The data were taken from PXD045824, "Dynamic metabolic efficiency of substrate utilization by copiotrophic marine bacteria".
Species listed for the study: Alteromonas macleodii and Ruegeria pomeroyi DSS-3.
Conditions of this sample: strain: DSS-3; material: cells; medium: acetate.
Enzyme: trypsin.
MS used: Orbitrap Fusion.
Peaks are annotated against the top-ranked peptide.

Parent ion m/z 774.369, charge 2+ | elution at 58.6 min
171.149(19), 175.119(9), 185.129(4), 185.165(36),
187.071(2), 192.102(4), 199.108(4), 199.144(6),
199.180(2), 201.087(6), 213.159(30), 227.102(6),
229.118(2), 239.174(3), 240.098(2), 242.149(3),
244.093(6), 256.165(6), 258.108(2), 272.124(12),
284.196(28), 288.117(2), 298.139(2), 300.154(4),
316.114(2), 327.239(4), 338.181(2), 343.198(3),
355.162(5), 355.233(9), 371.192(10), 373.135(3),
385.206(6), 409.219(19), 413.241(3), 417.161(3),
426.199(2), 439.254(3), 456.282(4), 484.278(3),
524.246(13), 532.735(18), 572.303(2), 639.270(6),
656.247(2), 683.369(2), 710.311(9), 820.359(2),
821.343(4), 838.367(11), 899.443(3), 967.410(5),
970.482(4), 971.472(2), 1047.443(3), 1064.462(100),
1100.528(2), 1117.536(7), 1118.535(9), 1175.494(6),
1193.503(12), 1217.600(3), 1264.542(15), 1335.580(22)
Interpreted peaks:
175.119: y_1+
185.129: int(IA)
185.165: a_2+
187.071: int(AD)
199.108: int(EP-CO)
201.087: int(AE)
213.159: b_2+
227.102: int(EP)
240.098: int(EQ-H2O)
256.165: int(IAA)
258.108: int(EQ)
272.124: int(AAE)
284.196: b_3+
298.139: int(AEP)
327.239: a_4+
338.181: y_2+
355.162: int(PEQ)
355.233: b_4+
373.135: int(ADDA)
385.206: int(IAAE)
409.219: y_3+
426.199: int(PEQA)
456.282: a_5+
484.278: b_5+
524.246: y_4+
532.735: y_9++
639.270: y_5+
656.247: int(PEQADD)
710.311: y_6+
820.359: y_7-H2O+
821.343: y_7-NH3+
838.367: y_7+
967.410: y_8+
1047.443: y_9-NH3+
1064.462: y_9+
1175.494: y_10-H2O+
1193.503: y_10+
1264.542: y_11+
1335.580: y_12+
Peptide: VIAAEPEQADDAYR
Match probability: 0.99
Explained intensity: 80%; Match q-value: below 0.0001; Protein: Pyridoxal-phosphate dependent enzyme (SPOA0145, Q5LL82); Location: 200-213; Order not fixed by the main ion series: V1-I2